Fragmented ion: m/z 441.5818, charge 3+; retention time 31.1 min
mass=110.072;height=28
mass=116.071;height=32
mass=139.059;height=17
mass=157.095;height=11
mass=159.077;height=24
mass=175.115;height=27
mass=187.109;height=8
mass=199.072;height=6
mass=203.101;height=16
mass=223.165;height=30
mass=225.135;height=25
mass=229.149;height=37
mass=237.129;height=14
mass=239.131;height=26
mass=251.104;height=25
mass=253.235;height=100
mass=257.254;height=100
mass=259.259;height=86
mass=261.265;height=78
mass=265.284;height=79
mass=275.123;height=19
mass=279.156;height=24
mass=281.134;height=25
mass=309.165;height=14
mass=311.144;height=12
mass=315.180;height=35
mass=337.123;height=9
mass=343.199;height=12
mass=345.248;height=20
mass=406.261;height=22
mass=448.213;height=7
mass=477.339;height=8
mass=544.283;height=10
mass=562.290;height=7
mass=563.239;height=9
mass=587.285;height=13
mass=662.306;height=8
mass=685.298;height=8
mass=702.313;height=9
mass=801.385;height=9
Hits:
#1 [TMTpro]-TVVDSEGRR | 60%
#2 another sequence or form | 40%
Measured neutral mass: 1321.724 Da
Fragment matches: 406.261 [b_1] | 587.285 [y_5-NH3] | 702.313 [y_6-NH3] | 801.385 [y_7-NH3] | 477.339 [a_2]

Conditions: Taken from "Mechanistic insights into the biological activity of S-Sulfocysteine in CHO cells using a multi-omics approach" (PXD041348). This sample is of Cricetulus griseus origin. Sample details: run type: fraction series; strain: CHO-K1 GS; material: cells; extract: tryptic peptides, high pH reversed-phase fraction; fraction: fraction 1. Protease used: trypsin. These spectra were measured on timsTOF Pro.